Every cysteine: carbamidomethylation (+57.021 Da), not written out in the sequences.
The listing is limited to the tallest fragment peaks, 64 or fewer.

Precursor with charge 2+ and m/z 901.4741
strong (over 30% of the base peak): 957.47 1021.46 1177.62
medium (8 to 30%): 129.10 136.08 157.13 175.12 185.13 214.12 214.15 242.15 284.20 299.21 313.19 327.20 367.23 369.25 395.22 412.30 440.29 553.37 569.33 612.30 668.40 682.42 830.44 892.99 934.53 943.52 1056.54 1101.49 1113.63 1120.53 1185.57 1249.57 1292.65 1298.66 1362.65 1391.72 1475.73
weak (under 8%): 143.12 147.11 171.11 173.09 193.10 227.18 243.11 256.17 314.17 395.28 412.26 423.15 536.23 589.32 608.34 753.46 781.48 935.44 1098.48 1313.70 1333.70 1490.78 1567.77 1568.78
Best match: AAALLLEVPEM[+15.9949]ASSVER, probability 99%
Molecular formula: C77H132N20O27S
Error: +2.5 ppm
Explained intensity: 50%
Peak labels:
ion	m/z
y1	175.12
b3	214.12
int(AAL)	256.17
a4	299.21
b4	327.20
int(AALL)	369.25
b5	440.29
b6	553.37
b7	682.42
b8	781.48
y15^2	830.44
y9-64	957.47
y9	1021.46
y10-64	1056.54
y10	1120.53
y11-64	1185.57
y11	1249.57
y12-64	1298.66
y12	1362.65
y13	1475.73

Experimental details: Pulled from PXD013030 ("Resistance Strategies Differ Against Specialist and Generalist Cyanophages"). Recorded for this sample: organism: Synechococcus; treatment: cyanophage infection. The sample was digested using trypsin. Spectra from Q Exactive, fragmentation method HCD.